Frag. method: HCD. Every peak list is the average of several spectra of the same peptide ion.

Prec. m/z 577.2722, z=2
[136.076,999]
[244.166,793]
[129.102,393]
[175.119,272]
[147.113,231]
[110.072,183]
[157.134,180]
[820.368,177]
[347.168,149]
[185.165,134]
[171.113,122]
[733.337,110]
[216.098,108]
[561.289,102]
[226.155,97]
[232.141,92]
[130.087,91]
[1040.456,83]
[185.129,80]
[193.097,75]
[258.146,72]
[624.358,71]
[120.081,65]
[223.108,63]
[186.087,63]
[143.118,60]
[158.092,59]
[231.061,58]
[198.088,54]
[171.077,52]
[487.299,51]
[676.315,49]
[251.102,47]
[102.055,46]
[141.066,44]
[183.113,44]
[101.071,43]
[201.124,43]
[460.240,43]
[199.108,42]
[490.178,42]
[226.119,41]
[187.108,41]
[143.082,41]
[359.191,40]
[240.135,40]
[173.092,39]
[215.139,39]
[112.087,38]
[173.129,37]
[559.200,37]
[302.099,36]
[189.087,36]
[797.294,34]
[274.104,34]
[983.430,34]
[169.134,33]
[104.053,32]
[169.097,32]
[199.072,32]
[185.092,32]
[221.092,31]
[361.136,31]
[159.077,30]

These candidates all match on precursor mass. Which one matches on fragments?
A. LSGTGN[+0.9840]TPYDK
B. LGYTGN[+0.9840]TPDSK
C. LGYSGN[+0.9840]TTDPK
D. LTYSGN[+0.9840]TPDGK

Option C. Number of matched b and y ions: 5 for A, 5 for B, 11 for C and 3 for D.

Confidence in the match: 99%
Fragment matches: imm. Y (136.076), y2 (244.166), y1-H2O (129.102), y1 (147.113), y8 (820.368), b2 (171.113), y7 (733.337), y5 (561.289), y2-H2O (226.155), y1-NH3 (130.087), y10 (1040.456), int GY-CO (193.097), int YS-CO (223.108), a2 (143.118), y6 (676.315), int YS (251.102), y4 (460.240), y3 (359.191), int GN[+0.9840]T (274.104), y9 (983.430), int GY (221.092), int SGN[+0.9840]T (361.136)